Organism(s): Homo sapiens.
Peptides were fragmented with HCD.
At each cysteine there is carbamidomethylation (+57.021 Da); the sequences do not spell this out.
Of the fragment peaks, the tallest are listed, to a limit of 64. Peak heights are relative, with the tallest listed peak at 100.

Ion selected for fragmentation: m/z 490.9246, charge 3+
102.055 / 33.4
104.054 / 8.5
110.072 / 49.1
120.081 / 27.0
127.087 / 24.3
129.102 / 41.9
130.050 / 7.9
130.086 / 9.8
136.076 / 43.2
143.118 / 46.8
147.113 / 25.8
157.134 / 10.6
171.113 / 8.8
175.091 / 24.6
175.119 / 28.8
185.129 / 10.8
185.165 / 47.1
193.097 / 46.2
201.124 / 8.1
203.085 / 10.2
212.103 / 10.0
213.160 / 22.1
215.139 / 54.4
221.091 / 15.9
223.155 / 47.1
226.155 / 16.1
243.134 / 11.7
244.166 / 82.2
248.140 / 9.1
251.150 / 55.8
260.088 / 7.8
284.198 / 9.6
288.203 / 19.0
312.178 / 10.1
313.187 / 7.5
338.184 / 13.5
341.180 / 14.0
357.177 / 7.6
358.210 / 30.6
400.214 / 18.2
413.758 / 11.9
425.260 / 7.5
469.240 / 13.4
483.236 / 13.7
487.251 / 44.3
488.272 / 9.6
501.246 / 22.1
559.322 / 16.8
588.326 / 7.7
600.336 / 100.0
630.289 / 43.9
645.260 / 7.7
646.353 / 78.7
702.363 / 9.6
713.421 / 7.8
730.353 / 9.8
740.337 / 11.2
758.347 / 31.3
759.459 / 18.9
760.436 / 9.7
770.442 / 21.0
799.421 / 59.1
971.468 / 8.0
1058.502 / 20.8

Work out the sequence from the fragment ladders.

Precursor: m/z 490.9246; charge: 3+; neutral mass: 1469.752 Da.

y ladder (C-terminus first), start = water + proton (19.018):
y1 147.113: +128.095 = K
y2 244.166: +97.053 = P
y3 358.210: +114.044 = N
y4 487.251: +129.041 = E
y5 600.336: +113.085 = L/I
y6 713.421: +113.085 = L/I
y7 770.442: +57.021 = G
What is left from the last y ion to MH+: 700.32 = a gap that this step does not resolve

Reading from the N-terminal end, the b series starts at a proton (1.007):
b2 251.150: +250.143 = tentatively H + L/I, order unknown
b3 338.184: +87.034 = S
b4 501.246: +163.062 = Y
b5 630.289: +129.043 = E
b 758.347: +128.058 = tentatively Q, or A + G, order unknown

The complement of y 770.442 lies 71.04 from b 630.289: A

Combined: [250.143 Da]SYEAGLLENPK. These steps give only the mass of each gap. Read L as L or I.

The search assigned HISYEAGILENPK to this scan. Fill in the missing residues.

HI weighs 250.143, for the gap of 250.143.
Whole peptide: calculated 1469.751 Da, measured 1469.752.

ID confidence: 99%
Peaks accounted for: 102.055 = immonium E, 110.072 = immonium H, 129.102 = y1-18, 130.086 = y1-17, 136.076 = immonium Y, 143.118 = GI-28 internal, 147.113 = y1, 171.113 = GI internal, 201.124 = IS internal, 212.103 = NP internal, 215.139 = LE-28 internal, 223.155 = a2, 226.155 = y2-18, 243.134 = LE internal, 244.166 = y2, 251.150 = b2, 284.198 = GIL internal, 338.184 = b3, 341.180 = y3-17, 357.177 = LEN internal, 358.210 = y3, 469.240 = y4-18, 483.236 = b4-18, 487.251 = y4, 501.246 = b4, 600.336 = y5, 630.289 = b5, 713.421 = y6, 730.353 = a7, 740.337 = b7-18, 758.347 = b7, 770.442 = y7